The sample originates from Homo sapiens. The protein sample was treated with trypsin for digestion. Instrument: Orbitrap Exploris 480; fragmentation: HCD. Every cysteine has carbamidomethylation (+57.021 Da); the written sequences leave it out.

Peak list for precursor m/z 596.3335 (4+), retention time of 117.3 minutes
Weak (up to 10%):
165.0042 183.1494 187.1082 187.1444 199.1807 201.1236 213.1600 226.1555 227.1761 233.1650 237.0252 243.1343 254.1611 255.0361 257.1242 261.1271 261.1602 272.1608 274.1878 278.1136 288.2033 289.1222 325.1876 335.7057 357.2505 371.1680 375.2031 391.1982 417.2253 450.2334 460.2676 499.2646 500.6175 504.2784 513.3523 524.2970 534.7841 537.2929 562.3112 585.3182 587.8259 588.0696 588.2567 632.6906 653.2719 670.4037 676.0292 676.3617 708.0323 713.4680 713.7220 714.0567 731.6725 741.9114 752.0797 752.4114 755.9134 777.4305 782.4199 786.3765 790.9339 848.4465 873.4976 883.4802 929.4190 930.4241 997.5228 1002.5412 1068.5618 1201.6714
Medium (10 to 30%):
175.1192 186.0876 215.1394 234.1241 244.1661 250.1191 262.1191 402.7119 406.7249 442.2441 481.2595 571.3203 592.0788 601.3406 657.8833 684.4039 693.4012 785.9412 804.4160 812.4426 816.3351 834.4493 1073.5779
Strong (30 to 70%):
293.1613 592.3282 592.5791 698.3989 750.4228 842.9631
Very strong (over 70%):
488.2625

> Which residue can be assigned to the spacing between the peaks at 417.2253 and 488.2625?
Here the gap is 71.0372, a match for alanine (A) with its residue mass of 71.0371.

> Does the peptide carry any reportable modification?
The answer is no.

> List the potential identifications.
RPYAPINANAIKAECSIRLPK
Assignment confidence: near certain, 99%
Alternatives: none

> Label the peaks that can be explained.
y(2) at 244.17; y(3) at 357.25; y(4) at 513.35; y(6) at 713.47; y(7) at 873.50; y(8) at 1002.54; y(9) at 1073.58; y(9)++ at 537.29; y(10) at 1201.67; y(10)++ at 601.34; y(11)++ at 657.88; y(12)++ at 693.40; y(13)++ at 750.42; y(13)+++ at 500.62; y(14)++ at 785.94; y(14)+++ at 524.30; y(15)++ at 842.96; y(15)+++ at 562.31; b(2) at 254.16; b(3) at 417.23; b(4) at 488.26; b(5) at 585.32; b(5)++ at 293.16; b(6) at 698.40; b(7) at 812.44; b(7)++ at 406.72; b(8) at 883.48; b(8)++ at 442.24; b(9) at 997.52; b(9)++ at 499.26; b(10) at 1068.56; b(10)++ at 534.78; b(18)+++ at 676.03; b(19)+++ at 713.72; y(2)-H2O at 226.16; y(13)-NH3++ at 741.91; y(14)-NH3++ at 777.43; y(15)-NH3++ at 834.45; a(4) at 460.27; a(6) at 670.40; parent-NH3++++ at 592.08; int. NA at 186.09; int. SI at 201.12; int. ANA at 257.12; int. PIN at 325.19; int. NANA at 371.17; parent-NH3++++ iso1 at 592.33; parent-NH3++++ iso2 at 592.58; b(18)+++ iso1 at 676.36; b(19)+++ iso1 at 714.06

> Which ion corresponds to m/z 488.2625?
Assignment for m/z 488.2625: b(4), i.e. the first 4 residues (RPYA), charge 1+.

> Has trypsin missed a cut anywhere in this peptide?
It contains 2, located after K12 and R18.